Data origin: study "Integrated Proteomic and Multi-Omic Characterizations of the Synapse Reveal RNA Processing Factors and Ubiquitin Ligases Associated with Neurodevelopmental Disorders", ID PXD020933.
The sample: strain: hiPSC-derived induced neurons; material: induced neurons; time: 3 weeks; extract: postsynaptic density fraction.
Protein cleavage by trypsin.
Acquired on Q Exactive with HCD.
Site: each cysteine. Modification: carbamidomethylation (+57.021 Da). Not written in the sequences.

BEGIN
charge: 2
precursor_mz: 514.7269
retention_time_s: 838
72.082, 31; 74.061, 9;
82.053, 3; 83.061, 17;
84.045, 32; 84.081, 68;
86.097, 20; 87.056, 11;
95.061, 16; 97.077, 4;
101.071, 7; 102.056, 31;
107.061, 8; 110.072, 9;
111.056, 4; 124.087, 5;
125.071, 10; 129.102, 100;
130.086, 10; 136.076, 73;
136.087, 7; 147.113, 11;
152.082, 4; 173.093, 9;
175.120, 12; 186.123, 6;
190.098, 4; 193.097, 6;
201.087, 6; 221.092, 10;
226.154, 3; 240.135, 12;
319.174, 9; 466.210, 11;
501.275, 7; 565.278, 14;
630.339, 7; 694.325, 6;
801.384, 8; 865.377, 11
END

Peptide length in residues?
It contains 9 residues.

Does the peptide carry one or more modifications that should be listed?
Yes, the peptide bears oxidation on M6.

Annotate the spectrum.
- y1, 175.120
- y3, 319.174
- y4, 466.210
- y5, 565.278
- y6, 694.325
- y8, 865.377
- b2, 221.092
- y8-CH4SO, 801.384
- a2, 193.097
- imm(V), 72.082
- imm(E-H2O), 84.045
- imm(N), 87.056
- imm(E), 102.056
- imm(Y), 136.076

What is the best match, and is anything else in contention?
1. YGNEVM[Oxidation]GSR (very high)

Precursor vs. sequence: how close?
Taking 514.7269 as the calculated m/z, the error equals 0.0 ppm.

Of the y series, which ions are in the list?
y1, y3, y4, y5, y6 and y8.

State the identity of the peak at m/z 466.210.
The peak at m/z 466.210 belongs to y4, i.e. the last 4 residues (MGSR), charge 1+.

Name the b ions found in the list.
b2.